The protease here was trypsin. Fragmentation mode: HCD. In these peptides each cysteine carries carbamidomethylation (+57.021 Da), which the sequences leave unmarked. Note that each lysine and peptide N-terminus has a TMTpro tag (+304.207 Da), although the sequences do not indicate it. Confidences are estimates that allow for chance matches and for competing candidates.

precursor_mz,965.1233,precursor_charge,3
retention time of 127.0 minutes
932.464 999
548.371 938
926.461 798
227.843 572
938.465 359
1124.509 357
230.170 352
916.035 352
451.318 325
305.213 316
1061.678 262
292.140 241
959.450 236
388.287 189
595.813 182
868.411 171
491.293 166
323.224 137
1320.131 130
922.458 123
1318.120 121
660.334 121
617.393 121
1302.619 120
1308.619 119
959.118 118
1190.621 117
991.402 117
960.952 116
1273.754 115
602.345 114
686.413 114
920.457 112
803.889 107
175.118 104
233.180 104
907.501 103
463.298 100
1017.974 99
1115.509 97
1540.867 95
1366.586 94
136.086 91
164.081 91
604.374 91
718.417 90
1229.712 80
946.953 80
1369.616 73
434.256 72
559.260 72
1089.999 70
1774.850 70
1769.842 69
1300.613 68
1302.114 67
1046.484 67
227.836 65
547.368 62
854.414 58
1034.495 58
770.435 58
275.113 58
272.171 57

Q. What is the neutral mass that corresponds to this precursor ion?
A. The expression (m/z − 1.00728) × 3 evaluates to 2892.348 Da.

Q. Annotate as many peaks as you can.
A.
| m/z | ion |
|---|---|
| 451.32 | y1 +K |
| 548.37 | y2 +P |
| 491.29 | b1 +W |
| 604.37 | b2 +L |
| 718.42 | b3 +N |
| 1190.62 | b8 |
| 595.81 | b8 2+ |
| 660.33 | b9 2+ +E |
| 803.89 | b12 2+ +ASE |
| 868.41 | b13 2+ +E |
| 960.95 | b15 2+ +GQ |
| 1017.97 | b16 2+ +N |
| 1046.48 | b17 2+ +G |
| 1090.00 | b18 2+ +S |
| 617.39 | y3-H3PO4 |
| 1124.51 | b19-H3PO4 2+ |
| 463.30 | a1 |
| 932.46 | parent-H3PO4 3+ |
| 959.12 | parent-H2O 3+ |
| 959.45 | parent-NH3 3+ |
| 305.21 | cleaved tag |

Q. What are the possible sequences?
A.
1) WLNSGRGDEASEEGQNGSS[Phospho]PK, 99%